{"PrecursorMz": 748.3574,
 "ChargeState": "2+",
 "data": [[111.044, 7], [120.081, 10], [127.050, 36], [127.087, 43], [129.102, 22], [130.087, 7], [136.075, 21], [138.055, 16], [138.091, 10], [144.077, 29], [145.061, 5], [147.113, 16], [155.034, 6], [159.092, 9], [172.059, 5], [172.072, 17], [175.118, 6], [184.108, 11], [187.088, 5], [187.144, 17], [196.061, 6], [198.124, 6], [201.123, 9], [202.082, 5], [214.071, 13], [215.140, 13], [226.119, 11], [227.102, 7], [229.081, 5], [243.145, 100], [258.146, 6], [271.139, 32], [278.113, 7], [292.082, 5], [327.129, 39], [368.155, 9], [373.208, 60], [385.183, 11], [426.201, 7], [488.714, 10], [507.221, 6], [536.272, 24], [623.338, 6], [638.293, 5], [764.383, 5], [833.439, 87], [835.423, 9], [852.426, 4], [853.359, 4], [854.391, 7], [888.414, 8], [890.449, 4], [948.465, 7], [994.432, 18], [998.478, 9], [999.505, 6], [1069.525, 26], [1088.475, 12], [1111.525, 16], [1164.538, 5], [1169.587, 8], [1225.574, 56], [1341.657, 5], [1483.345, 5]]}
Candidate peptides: {"(+57.02)-NVNYDPSLYPEK": "high"}
Modified residues: carbamidomethylation on the N-terminus; Chemical formula: C67H98N16O23; Mass error: +0.8 ppm; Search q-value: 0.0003; Protein match: alpha-L-fucosidase (BKM63_11305, A0A1J7C937); Location: 199-210; Organism: Flavobacterium johnsoniae; Order not fixed by the main ion series: P6-L8, P10-E11
Peak assignments:
| m/z | ion |
|---|---|
| 147.11 | y1 |
| 373.21 | y3 |
| 536.27 | y4 |
| 833.44 | y7 |
| 948.47 | y8 |
| 1111.53 | y9 |
| 1225.57 | y10 |
| 172.07 | b1 |
| 271.14 | b2 |
| 385.18 | b3 |
| 129.10 | y1-H2O |
| 130.09 | y1-NH3 |
| 258.15 | y2-H2O |
| 368.16 | b3-NH3 |
| 144.08 | a1 |
| 243.15 | a2 |
| 201.12 | internal-SL |
| 227.10 | internal-PE |
| 278.11 | internal-NY |
| 136.08 | Y immonium |

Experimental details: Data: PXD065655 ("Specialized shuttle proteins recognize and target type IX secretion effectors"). The sample is from Flavobacterium johnsoniae. Experimental condition: strain: CJ1827 (streptomycin-resistant derivative of ATCC 17061); material: cell lysate; medium: Casitone Yeast Extract (CYE); extract: anti-GFP co-immunoprecipitation after DSSO cross-linking. Protease: trypsin. The mass spectrometer was Q Exactive Plus. These are deconvoluted peaks, so an ion of higher charge, the precursor included, can appear at its 1+ m/z.